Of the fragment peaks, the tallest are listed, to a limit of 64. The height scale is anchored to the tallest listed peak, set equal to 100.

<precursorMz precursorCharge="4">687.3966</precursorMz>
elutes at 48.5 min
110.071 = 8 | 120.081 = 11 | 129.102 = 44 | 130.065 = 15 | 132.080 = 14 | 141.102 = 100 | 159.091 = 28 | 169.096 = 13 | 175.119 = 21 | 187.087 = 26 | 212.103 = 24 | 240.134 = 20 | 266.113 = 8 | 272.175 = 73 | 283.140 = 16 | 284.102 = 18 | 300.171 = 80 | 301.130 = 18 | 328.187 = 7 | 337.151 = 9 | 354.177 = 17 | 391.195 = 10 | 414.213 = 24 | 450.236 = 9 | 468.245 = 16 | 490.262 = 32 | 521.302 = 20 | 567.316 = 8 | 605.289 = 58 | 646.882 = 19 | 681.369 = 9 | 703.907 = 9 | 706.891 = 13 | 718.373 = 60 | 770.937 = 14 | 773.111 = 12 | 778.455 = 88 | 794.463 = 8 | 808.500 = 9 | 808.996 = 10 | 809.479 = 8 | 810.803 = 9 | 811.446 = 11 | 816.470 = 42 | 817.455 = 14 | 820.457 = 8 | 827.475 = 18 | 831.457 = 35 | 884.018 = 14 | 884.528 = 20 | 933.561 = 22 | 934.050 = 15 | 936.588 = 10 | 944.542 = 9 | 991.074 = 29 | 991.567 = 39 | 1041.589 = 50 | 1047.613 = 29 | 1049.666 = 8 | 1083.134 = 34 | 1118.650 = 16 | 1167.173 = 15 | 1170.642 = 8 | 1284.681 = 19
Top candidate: LWNPAALDVLLKKNEPLLLDVTDR (confidence 99%)
Mass error: +5.2 ppm | Share of listed intensity explained: 78% | Source protein: Zinc metalloprotease (Amuc_1558, B2ULJ2) | Neutral mass: 2745.557 Da
Assignments: y1 +R = 175.119, y3 +TD = 391.195, y4 +V = 490.262, y5 +D = 605.289, y6 +L = 718.373, y7 +L = 831.457, y8 +L = 944.542, y9 +P = 1041.589, y9++ = 521.302, y10 +E = 1170.642, y11 +N = 1284.681, y12++ +K = 706.891, y13++ +K = 770.937, y14++ +L = 827.475, y15++ +L = 884.018, y16++ +V = 933.561, y17++ +D = 991.074, y18++ +L = 1047.613, y19++ +A = 1083.134, y20++ +A = 1118.650, y21++ +P = 1167.173, y21+++ = 778.455, y22+++ +N = 816.470, b2 +LW = 300.171, b3 +N = 414.213, a2 = 272.175, internal-PA-CO = 141.102, internal-PA = 169.096, internal-NP = 212.103, internal-PAA = 240.134, internal-NPA = 283.140, internal-WN = 301.130, internal-LDV = 328.187, internal-NPAA = 354.177, internal-PAALD = 468.245, internal-PAALDV = 567.316, imm. W = 159.091, y15++ 13C = 884.528, y17++ 13C = 991.567

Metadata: The sample is from Akkermansia muciniphila ATCC BAA-835. The sample: strain: MucT (ATCC BAA-835); material: cells; medium: basal medium; treatment: vehicle control; time: 21 h. Protease used: trypsin. MS2 spectra: HCD, acquired on Orbitrap Exploris 480.